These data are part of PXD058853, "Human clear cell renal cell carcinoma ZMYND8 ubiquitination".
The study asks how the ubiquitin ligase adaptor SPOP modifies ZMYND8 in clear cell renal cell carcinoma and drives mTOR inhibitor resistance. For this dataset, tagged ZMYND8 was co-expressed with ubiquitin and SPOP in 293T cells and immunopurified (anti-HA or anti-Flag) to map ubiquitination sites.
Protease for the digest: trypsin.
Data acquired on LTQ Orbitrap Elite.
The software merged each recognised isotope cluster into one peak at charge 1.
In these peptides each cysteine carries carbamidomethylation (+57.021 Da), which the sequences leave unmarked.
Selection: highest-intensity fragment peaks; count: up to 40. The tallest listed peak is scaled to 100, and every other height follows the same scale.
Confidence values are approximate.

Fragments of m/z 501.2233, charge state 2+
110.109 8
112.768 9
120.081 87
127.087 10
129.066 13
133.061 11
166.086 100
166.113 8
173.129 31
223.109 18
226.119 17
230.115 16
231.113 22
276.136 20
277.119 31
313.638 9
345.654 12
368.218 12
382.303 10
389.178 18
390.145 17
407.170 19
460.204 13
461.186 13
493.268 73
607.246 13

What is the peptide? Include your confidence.
QFMAETQF (fairly high)

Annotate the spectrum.
immonium F (120.08), y1 (166.09), internal TQ (230.12), b2 (276.14), y2-NH3 (277.12), b3-NH3 (390.15), b3 (407.17), b4-H2O (460.20), b4-NH3 (461.19), b5 (607.25)

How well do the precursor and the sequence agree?
Taking 501.2235 as the calculated m/z, the error equals -0.4 ppm.

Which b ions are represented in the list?
b2, b3 and b5.

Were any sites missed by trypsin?
None were missed.